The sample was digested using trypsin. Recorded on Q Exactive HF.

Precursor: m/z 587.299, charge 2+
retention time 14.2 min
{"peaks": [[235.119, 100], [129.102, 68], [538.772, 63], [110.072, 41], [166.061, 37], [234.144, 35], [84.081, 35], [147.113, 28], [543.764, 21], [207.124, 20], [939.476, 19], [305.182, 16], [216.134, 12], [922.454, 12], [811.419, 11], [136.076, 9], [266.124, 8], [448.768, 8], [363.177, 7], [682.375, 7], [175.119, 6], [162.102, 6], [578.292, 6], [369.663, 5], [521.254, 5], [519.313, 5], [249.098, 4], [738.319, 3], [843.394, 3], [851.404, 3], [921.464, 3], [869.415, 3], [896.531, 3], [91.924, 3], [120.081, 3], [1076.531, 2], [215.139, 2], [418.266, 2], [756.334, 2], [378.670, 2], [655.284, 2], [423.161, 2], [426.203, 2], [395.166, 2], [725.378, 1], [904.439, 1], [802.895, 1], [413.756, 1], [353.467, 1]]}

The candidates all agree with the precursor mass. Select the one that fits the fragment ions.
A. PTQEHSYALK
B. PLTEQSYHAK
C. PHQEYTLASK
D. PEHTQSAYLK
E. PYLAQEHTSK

C
Count of matched b and y ions: 3 for A, 3 for B, 16 for C, 3 for D and 4 for E.

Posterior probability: 0.99
Matched peaks: 84.081: immonium K-NH3, 110.072: immonium H, 129.102: y1-H2O+, 136.076: immonium Y, 147.113: y1+, 207.124: a2+, 215.139: internal TL, 216.134: y2-H2O+, 234.144: y2+, 235.119: b2+, 266.124: internal HQ, 305.182: y3+, 363.177: b3+, 369.663: b6-H2O++, 378.670: b6++, 395.166: internal HQE, 418.266: y4+, 426.203: b7-H2O++, 519.313: y5+, 538.772: y9++, 578.292: p-H2O++, 655.284: b5+, 682.375: y6+, 738.319: b6-H2O+, 756.334: b6+, 811.419: y7+, 851.404: b7-H2O+, 869.415: b7+, 921.464: y8-H2O+, 939.476: y8+, 1076.531: y9+